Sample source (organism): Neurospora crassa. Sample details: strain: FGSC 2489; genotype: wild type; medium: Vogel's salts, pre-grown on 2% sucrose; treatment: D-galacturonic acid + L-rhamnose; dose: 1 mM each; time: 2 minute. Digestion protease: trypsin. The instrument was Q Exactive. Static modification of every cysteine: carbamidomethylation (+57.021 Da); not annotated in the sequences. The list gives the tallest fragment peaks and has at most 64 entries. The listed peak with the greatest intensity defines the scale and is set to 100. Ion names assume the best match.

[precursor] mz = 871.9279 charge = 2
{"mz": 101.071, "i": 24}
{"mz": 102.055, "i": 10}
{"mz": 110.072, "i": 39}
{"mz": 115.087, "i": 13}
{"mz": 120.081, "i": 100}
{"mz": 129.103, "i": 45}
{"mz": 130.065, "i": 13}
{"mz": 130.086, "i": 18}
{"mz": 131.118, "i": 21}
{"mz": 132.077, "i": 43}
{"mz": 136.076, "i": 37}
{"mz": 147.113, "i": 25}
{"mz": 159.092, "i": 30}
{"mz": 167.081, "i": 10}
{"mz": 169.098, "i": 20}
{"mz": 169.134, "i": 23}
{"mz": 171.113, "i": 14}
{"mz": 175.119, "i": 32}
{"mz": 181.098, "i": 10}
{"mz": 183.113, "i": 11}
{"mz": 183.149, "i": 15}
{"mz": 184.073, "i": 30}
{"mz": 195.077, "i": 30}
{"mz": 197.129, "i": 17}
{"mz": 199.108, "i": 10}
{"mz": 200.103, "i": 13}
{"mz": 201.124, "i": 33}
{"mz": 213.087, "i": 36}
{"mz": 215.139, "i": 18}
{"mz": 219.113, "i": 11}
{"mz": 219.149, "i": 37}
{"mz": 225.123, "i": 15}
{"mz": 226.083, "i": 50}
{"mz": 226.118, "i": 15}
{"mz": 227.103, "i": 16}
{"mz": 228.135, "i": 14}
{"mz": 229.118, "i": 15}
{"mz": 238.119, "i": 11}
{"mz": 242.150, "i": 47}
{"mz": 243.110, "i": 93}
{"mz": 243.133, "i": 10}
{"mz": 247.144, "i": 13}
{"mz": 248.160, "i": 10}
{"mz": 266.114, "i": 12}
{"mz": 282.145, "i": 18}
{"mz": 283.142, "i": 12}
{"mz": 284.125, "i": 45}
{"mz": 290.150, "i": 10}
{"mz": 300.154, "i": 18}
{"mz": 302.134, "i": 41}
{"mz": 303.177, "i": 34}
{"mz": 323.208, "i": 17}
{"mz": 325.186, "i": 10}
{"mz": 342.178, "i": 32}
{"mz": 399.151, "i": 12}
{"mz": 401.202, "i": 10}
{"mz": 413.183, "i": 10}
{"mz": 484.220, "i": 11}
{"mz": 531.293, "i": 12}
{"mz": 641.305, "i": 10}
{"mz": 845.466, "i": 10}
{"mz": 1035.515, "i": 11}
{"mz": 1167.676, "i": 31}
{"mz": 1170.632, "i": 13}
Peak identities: 147.113 -> y1; 243.110 -> b2; 342.178 -> b3; 129.103 -> y1-H2O; 130.086 -> y1-NH3; 226.083 -> b2-NH3; 290.150 -> int. AAF; 325.186 -> int. QVP; 413.183 -> int. PEW; 484.220 -> int. PEWA; 101.071 -> imm(Q); 102.055 -> imm(E); 120.081 -> imm(F); 136.076 -> imm(Y); 159.092 -> imm(W)
Best candidate: NQVPEWAAFYINYK
Estimated probability: 0.60
Measured neutral mass: 1741.841 Da